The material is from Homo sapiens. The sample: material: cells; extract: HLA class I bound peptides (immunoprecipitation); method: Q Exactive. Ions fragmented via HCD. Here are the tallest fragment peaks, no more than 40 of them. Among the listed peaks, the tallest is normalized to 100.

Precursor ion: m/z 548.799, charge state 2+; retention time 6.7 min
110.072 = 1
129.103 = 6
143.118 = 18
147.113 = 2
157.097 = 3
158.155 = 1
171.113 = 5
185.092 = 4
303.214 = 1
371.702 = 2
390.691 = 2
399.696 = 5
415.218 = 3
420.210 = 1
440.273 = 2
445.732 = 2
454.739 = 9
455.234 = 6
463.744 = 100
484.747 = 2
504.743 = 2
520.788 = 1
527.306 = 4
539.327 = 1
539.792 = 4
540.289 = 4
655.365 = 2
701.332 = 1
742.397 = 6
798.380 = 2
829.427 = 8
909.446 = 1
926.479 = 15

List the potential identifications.
GLPSSQSHRK [very high, 99%]

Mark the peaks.
147.113 -> y1, 303.214 -> y2, 440.273 -> y3, 527.306 -> y4, 655.365 -> y5, 742.397 -> y6, 371.702 -> y6 2+, 829.427 -> y7, 415.218 -> y7 2+, 926.479 -> y8, 463.744 -> y8 2+, 171.113 -> b2, 129.103 -> y1-H2O, 909.446 -> y8-NH3, 454.739 -> y8-H2O 2+, 455.234 -> y8-NH3 2+, 143.118 -> a2, 539.792 -> precursor-H2O 2+, 540.289 -> precursor-NH3 2+, 157.097 -> PS-CO internal, 185.092 -> PS internal, 110.072 -> immonium H

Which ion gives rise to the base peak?
m/z 463.744 is assigned as y8 2+, that is, the last 8 residues (PSSQSHRK), charge 2+.

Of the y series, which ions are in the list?
y1, y2, y3, y4, y5, y6, y7 and y8.

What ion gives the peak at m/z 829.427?
The annotation at m/z 829.427 is y7, which stands for the last 7 residues (SSQSHRK), charge 1+.